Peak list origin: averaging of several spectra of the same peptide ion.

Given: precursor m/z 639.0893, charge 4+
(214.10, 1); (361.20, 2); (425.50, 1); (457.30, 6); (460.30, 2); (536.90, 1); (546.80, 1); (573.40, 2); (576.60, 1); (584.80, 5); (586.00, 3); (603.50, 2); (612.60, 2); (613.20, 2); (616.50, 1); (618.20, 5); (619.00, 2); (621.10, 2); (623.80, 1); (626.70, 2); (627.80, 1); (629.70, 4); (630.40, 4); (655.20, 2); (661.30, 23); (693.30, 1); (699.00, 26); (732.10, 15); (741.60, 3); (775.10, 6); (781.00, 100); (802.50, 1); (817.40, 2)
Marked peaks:
y8(2+): 457.30
y13(2+): 741.60
y15(3+): 584.80
y18(3+): 661.30
y19(3+): 699.00
y20(3+): 732.10
y21(3+): 781.00
b3: 361.20
b4: 460.30
b5: 573.40
b6: 630.40
Potential peptides:
#1 NVFVIGATNRPDQIDPALM(+15.99)RPGR 0.99
Modifications: oxidation on M19; Molecular formula: C110H181N35O33S; Share of listed intensity explained: 80%; Protein: Cell division cycle protein 48 (cdc48, Q9P3A7)

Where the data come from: Sample organism: Schizosaccharomyces pombe. Fragmentation used: CID. Fragments were measured at unit resolution, so match them within 0.5 m/z.